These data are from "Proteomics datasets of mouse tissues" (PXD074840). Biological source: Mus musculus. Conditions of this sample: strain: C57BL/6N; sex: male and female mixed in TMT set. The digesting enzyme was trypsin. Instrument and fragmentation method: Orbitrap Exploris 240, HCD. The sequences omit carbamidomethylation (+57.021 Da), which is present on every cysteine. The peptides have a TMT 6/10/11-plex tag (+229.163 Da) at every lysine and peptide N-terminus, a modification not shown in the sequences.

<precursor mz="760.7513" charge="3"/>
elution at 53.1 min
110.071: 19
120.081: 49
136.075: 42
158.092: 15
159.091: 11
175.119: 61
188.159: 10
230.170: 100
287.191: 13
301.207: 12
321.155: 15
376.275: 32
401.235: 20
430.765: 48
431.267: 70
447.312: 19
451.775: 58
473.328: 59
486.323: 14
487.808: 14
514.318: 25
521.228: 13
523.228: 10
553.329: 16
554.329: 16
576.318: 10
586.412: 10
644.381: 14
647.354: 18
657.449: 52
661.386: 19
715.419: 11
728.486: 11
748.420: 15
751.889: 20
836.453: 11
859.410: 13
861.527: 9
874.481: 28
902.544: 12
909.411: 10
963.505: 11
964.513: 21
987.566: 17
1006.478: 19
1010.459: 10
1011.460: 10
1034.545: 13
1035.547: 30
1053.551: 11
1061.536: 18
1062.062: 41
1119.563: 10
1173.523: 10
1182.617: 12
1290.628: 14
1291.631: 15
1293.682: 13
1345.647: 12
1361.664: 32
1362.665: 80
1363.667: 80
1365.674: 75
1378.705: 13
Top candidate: ASSTANLIFEDCRIPK - 99%
Modified residues: only the fixed ones | Molecular formula: C94[13C]8H168N24[15N]2O30S | Mass error: -1.3 ppm | Explained intensity: 27% | Cleavages seen: 9 of 15 | Protein match: Short-chain specific acyl-CoA dehydrogenase, mitochondrial (Acads, Q07417) | Measured neutral mass: 2279.232 Da
Peak identities:
- y1, 376.275
- y2, 473.328
- y3, 586.412
- y5, 902.544
- y5²⁺, 451.775
- y8, 1293.682
- b1, 301.207
- b4, 576.318
- b5, 647.354
- b7, 874.481
- b8, 987.566
- b11, 1378.705
- immonium F, 120.081
- intact tag, 230.170
Probable second peptide in the scan: GNLFSSQAFYR, 2+, precursor 759.90. Ions: y1 175.119, b2 401.235, b3 514.318, b4 661.386, b5 748.420, b7 963.505, b8 1034.545